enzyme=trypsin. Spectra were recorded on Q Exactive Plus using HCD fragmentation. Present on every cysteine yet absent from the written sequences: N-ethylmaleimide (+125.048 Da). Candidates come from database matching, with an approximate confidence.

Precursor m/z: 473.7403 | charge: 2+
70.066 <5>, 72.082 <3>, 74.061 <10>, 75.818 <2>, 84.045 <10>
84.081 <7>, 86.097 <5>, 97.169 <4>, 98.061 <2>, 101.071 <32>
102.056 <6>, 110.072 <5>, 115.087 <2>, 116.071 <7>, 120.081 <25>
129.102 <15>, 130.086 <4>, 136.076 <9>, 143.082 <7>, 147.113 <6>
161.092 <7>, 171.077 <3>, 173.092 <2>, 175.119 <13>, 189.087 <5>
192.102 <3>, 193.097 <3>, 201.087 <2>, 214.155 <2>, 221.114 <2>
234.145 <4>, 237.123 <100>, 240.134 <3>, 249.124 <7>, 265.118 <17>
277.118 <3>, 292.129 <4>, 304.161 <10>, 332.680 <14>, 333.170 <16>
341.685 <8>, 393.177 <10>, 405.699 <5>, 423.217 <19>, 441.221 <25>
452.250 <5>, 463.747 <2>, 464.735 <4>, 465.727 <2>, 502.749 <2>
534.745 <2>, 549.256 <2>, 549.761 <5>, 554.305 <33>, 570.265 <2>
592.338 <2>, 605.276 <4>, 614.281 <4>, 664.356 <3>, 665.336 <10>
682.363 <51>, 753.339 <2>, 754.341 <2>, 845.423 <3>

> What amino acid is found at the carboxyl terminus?
That is arginine (R).

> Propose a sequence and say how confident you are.
TYQIHER (0.99)

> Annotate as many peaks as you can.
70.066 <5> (?), 72.082 <3> (?), 74.061 <10> (a1+), 75.818 <2> (?), 84.045 <10> (immonium E-H2O)
84.081 <7> (?), 86.097 <5> (immonium L/I), 97.169 <4> (?), 98.061 <2> (?), 101.071 <32> (immonium Q)
102.056 <6> (immonium E), 110.072 <5> (immonium H), 115.087 <2> (?), 116.071 <7> (?), 120.081 <25> (?)
129.102 <15> (?), 130.086 <4> (?), 136.076 <9> (immonium Y), 143.082 <7> (?), 147.113 <6> (?)
161.092 <7> (?), 171.077 <3> (?), 173.092 <2> (?), 175.119 <13> (y1+), 189.087 <5> (?)
192.102 <3> (?), 193.097 <3> (?), 201.087 <2> (?), 214.155 <2> (?), 221.114 <2> (?)
234.145 <4> (?), 237.123 <100> (a2+), 240.134 <3> (?), 249.124 <7> (?), 265.118 <17> (b2+)
277.118 <3> (?), 292.129 <4> (int(YQ)), 304.161 <10> (y2+), 332.680 <14> (y5-H2O++), 333.170 <16> (y5-NH3++)
341.685 <8> (y5++), 393.177 <10> (b3+), 405.699 <5> (?), 423.217 <19> (y6++), 441.221 <25> (y3+)
452.250 <5> (?), 463.747 <2> (?), 464.735 <4> (p-H2O++), 465.727 <2> (?), 502.749 <2> (?)
534.745 <2> (?), 549.256 <2> (?), 549.761 <5> (?), 554.305 <33> (y4+), 570.265 <2> (?)
592.338 <2> (?), 605.276 <4> (?), 614.281 <4> (?), 664.356 <3> (y5-H2O+), 665.336 <10> (y5-NH3+)
682.363 <51> (y5+), 753.339 <2> (?), 754.341 <2> (?), 845.423 <3> (y6+)

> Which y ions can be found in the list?
y1, y2, y3, y4, y5 and y6.

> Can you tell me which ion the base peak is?
What appears at m/z 237.123 is a2+, namely the first 2 residues (TY), charge 1+, minus CO.